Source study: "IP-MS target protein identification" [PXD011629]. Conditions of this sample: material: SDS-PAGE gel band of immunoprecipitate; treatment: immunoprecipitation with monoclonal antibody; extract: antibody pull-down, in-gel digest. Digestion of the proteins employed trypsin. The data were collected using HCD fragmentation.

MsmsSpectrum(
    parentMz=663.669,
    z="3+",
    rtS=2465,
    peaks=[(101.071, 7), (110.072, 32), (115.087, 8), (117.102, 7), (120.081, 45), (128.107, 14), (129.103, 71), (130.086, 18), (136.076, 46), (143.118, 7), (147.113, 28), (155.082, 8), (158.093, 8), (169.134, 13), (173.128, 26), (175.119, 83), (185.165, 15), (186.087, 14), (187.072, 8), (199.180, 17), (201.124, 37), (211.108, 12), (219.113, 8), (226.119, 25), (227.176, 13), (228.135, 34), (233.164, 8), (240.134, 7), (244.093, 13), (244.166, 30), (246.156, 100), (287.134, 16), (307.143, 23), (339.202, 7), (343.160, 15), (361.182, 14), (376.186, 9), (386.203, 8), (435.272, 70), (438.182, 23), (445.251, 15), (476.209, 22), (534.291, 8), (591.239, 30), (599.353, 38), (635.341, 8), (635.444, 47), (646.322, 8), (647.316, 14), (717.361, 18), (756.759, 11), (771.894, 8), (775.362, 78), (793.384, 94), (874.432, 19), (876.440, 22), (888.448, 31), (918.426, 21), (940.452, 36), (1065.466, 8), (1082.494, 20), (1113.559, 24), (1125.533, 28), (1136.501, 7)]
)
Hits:
- VQDIKYEPQLLADDDAR: near certain, 99%
Modified residues: none; Formula: C86H137N23O31; Monoisotopic mass: 1987.9851 Da; Species: Homo sapiens; Precursor neutral mass: 1987.985 Da
What each peak is: 101.071 imm(Q); 136.076 imm(Y); 158.093 y1-NH3; 175.119 y1; 211.108 b2-NH3; 228.135 b2; 246.156 y2; 339.202 int(PQL); 343.160 b3; 361.182 y3; 476.209 y4; 534.291 int(IKYE); 591.239 y5; 775.362 y7; 876.440 b7; 888.448 y8; 1113.559 y10